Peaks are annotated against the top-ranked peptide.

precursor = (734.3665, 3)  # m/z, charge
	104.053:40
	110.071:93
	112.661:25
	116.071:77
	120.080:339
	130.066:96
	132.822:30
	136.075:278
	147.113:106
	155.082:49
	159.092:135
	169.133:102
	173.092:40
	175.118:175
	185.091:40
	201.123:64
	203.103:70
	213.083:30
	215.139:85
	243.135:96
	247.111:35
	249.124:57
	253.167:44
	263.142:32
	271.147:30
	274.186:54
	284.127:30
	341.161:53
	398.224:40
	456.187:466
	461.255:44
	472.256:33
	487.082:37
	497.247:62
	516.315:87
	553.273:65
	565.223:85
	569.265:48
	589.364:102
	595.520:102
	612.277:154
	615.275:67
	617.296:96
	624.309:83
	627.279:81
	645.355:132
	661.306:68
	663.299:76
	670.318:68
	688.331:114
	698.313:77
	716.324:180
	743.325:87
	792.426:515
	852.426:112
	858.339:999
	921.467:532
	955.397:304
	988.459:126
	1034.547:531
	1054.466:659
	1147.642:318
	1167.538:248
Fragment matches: 175.118 y1, 274.186 y2, 516.315 y4, 645.355 y5, 792.426 y6, 921.467 y7, 1034.547 y8, 1147.642 y9, 271.147 b2, 497.247 b4, 249.124 b4²⁺, 612.277 b5, 743.325 b6, 858.339 b7, 955.397 b8, 1054.466 b9, 1167.538 b10, 215.139 LE-CO internal, 243.135 LE internal, 104.053 imm. M, 120.080 imm. F
Putative peptide: RNPEDMDPVILEFEELVR (confidence 99%)
Elemental formula: C96H153N25O32S | Calculated mass: 2200.0834 Da | Precursor mass error: -2.6 ppm | Share of listed intensity explained: 60% | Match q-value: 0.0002 | Stretches of unproven order: R1-N2, P3-E4, E15-L16

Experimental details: The proteins underwent trypsin digestion.